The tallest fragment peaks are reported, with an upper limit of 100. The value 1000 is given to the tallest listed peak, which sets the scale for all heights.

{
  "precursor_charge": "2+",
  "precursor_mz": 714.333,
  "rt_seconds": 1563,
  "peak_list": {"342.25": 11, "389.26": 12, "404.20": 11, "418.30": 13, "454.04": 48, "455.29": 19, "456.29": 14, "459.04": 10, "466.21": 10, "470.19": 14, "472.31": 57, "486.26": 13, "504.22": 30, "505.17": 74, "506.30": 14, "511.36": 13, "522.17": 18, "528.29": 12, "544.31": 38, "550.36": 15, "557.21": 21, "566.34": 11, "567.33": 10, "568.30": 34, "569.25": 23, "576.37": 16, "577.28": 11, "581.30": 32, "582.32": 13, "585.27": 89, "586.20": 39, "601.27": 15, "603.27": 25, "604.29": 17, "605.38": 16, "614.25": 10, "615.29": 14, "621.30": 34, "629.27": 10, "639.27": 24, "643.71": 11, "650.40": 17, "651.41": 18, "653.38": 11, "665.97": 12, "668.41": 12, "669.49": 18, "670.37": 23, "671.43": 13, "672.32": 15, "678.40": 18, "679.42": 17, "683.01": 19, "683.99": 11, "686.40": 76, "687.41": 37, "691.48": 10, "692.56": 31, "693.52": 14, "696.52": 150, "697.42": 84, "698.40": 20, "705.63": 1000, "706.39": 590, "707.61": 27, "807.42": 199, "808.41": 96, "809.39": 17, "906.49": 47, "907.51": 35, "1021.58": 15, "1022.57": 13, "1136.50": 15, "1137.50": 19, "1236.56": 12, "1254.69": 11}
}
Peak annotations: {"y4+": 581.30, "y6+": 807.42, "y7+": 906.49, "y7++": 454.04, "b5+": 621.30, "b4-H2O+": 504.22, "b4-NH3+": 505.17, "b5-H2O+": 603.27, "precursor-H2O++": 705.63, "b4-NH3+ isotope": 506.30, "y4+ isotope": 582.32, "y6+ isotope": 808.41, "y7+ isotope": 907.51}
Best candidate: QYDDVPEYKDR [0.99]
Elemental formula: C62H90N16O23
Calculated monoisotopic mass: 1426.6365 Da
Explained intensity: 45%
Cleavages seen: 3 of 10

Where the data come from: Conditions of this sample: run type: standard; material: synthetic tryptic peptide pool. Precursors were fragmented using CID; instrument: Orbitrap Fusion ETD. MS2 resolution: low (0.5 m/z tolerance). Source: synthetic peptides.